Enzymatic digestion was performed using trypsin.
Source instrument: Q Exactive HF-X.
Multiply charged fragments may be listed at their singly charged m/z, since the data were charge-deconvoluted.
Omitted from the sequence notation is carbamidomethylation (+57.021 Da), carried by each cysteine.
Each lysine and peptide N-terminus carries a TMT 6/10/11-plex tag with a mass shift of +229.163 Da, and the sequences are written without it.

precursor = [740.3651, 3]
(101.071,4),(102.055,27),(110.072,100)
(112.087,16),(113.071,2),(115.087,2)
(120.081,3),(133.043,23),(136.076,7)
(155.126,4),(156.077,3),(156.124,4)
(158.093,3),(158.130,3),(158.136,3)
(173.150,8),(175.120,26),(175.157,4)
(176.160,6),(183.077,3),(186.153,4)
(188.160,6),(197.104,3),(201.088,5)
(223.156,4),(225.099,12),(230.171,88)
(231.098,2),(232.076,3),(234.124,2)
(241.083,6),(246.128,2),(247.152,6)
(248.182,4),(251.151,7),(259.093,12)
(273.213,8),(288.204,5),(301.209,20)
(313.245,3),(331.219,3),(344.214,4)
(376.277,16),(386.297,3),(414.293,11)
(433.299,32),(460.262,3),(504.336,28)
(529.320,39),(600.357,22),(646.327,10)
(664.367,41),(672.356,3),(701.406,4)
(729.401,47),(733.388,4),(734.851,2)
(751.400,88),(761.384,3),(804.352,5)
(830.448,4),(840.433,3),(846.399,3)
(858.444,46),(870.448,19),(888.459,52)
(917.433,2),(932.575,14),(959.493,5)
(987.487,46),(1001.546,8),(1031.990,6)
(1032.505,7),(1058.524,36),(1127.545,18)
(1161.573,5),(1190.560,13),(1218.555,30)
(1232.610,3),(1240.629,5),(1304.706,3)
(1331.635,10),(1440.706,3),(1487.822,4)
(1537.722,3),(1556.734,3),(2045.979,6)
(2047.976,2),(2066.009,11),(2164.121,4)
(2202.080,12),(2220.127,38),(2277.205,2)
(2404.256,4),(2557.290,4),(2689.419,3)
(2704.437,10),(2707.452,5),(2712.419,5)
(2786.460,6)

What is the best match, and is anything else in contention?
ALDAEEEACLHSCAGK
Estimated probability: 0.99

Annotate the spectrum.
102.06 -> imm. E | 110.07 -> imm. H | 133.04 -> imm. C(cam) | 183.08 -> int AE-H2O | 197.10 -> int HS-CO | 201.09 -> int AE | 223.16 -> int LH-CO | 225.10 -> int HS | 230.17 -> whole tag | 231.10 -> int EE-CO | 232.08 -> int AC | 241.08 -> int EE-H2O | 251.15 -> int LH | 259.09 -> int EE | 273.21 -> a1 | 301.21 -> b1 | 376.28 -> y1 | 386.30 -> a2 | 414.29 -> b2 | 433.30 -> y2 | 504.34 -> y3 | 529.32 -> b3 | 600.36 -> b4 | 664.37 -> y4 | 701.41 -> a5 | 729.40 -> b5 | 733.39 -> y5-H2O | 734.85 -> b11(2+) | 751.40 -> y5 | 830.45 -> a6 | 840.43 -> b6-H2O | 858.44 -> b6 | 870.45 -> y6-H2O | 888.46 -> y6 | 959.49 -> a7 | 987.49 -> b7 | 1001.55 -> y7 | 1058.52 -> b8 | 1161.57 -> y8 | 1190.56 -> a9 | 1218.56 -> b9 | 1232.61 -> y9 | 1331.64 -> b10 | 1537.72 -> b12-H2O

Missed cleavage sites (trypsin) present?
No missed sites.

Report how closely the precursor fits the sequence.
By calculation the m/z is 740.3661, which means an error of -1.3 ppm.

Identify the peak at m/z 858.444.
It is b6 at m/z 858.444: the first 6 residues (ALDAEE), charge 1+.